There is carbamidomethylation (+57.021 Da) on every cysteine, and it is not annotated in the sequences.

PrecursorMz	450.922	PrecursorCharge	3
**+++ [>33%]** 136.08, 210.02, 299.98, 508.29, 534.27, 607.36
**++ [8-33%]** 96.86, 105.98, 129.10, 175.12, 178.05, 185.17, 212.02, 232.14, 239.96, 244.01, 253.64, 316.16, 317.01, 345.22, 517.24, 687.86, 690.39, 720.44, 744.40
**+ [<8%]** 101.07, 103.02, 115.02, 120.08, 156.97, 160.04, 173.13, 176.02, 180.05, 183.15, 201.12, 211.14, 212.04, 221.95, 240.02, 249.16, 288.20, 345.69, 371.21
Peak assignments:
- y1 +R, 175.12
- y2 +G, 232.14
- y3 +L, 345.22
- y4 +Y, 508.29
- y5 +V, 607.36
- y6 +L, 720.44
- b3 +NKQ, 371.21
- b4 +Y, 534.27
- b5²⁺ +P, 316.16
- b6 +L, 744.40
- b4-NH3, 517.24
- internal-PL-CO, 183.15
- internal-PL, 211.14
- immonium Q, 101.07
- immonium Y, 136.08
Best candidate: NKQYPLVYLGR
Conf.: 99%
Bond coverage: 8 of 10 | Residues whose order the peaks leave open: N1-Q3

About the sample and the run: The biological material was derived from Arabidopsis thaliana. Flower buds lysed in Tris/NaCl/Triton buffer; anti-GFP (or anti-HA control) magnetic microbead IP on MACS columns; on-bead elution, trypsin digestion; nanoLC-MS/MS on EASY-nLC 1000 with Q Exactive Plus. Sample details: strain: Col-0; material: flower buds. Cleavage enzyme: trypsin.